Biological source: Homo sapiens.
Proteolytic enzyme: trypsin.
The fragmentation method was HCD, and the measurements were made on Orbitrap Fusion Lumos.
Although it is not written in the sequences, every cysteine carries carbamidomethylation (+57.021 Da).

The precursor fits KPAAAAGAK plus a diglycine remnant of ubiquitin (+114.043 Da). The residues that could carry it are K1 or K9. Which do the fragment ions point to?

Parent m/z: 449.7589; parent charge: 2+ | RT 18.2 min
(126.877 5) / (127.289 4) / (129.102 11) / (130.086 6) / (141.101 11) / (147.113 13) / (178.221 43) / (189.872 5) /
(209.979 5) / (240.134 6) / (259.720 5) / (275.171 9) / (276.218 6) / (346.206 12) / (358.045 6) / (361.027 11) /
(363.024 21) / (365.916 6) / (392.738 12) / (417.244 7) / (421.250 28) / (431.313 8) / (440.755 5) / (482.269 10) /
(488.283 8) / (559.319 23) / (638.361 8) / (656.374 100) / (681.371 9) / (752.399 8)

site: K1 | peptide: K(gg)PAAAAGAK. The ion evidence from y1 at 147.113, y7 at 559.319 and y8 at 656.374 matches a modified K1 and not a modification on K9.

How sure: confident, 99%
What each peak is:
147.113 → y1
275.171 → y3
346.206 → y4
417.244 → y5
488.283 → y6
559.319 → y7
656.374 → y8
482.269 → b4
681.371 → b7
752.399 → b8
129.102 → y1-H2O
130.086 → y1-NH3
440.755 → precursor-H2O²⁺
240.134 → internal PAA